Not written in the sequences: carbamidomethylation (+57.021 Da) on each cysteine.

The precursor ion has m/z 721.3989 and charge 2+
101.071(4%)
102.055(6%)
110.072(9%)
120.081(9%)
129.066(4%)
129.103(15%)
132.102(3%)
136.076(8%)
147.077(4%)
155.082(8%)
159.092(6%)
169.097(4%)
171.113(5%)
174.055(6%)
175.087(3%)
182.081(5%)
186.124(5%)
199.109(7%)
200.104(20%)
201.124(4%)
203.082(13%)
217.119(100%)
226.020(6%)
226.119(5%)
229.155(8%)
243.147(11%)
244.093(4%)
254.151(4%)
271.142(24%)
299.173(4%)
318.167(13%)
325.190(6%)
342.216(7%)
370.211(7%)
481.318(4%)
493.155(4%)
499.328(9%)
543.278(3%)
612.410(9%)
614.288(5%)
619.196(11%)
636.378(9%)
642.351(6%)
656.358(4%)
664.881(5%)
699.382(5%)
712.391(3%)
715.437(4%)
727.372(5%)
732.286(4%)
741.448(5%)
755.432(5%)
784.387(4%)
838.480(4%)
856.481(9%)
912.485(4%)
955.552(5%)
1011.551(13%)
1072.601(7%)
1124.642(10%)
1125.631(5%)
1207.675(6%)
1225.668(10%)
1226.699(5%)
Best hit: AGAAVDELGKVLTPT
Confidence: 99%
Error: +0.6 ppm | Intensity explained: 53% | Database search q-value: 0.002 | Protein: Phosphatidylethanolamine-binding protein 1 (PEBP1, P30086) | Measured neutral mass: 1440.783 Da | Order taken from the database: A1-G2, D6-E7, P14-T15
Explained peaks:
101.071(4%) a2+
102.055(6%) y1-H2O+
110.072(9%) ?
120.081(9%) ?
129.066(4%) b2+
129.103(15%) ?
132.102(3%) ?
136.076(8%) ?
147.077(4%) ?
155.082(8%) ?
159.092(6%) ?
169.097(4%) ?
171.113(5%) int AV
174.055(6%) ?
175.087(3%) ?
182.081(5%) ?
186.124(5%) int GK
199.109(7%) y2-H2O+
200.104(20%) b3+
201.124(4%) ?
203.082(13%) ?
217.119(100%) y2+
226.020(6%) ?
226.119(5%) ?
229.155(8%) ?
243.147(11%) a4+
244.093(4%) ?
254.151(4%) ?
271.142(24%) b4+
299.173(4%) int GAAV
318.167(13%) y3+
325.190(6%) ?
342.216(7%) a5+
370.211(7%) b5+
481.318(4%) ?
493.155(4%) ?
499.328(9%) ?
543.278(3%) ?
612.410(9%) ?
614.288(5%) b7+
619.196(11%) ?
636.378(9%) ?
642.351(6%) ?
656.358(4%) ?
664.881(5%) ?
699.382(5%) ?
712.391(3%) parent-H2O++
715.437(4%) y7+
727.372(5%) b8+
732.286(4%) ?
741.448(5%) ?
755.432(5%) ?
784.387(4%) b9+
838.480(4%) ?
856.481(9%) ?
912.485(4%) b10+
955.552(5%) ?
1011.551(13%) b11+
1072.601(7%) y10+
1124.642(10%) b12+
1125.631(5%) ?
1207.675(6%) b13-H2O+
1225.668(10%) ?
1226.699(5%) ?

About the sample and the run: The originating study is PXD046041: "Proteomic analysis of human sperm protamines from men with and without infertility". The biological material was derived from Homo sapiens. The enzyme used for digestion was chymotrypsin. The experiment used Orbitrap Fusion Lumos as its mass spectrometer.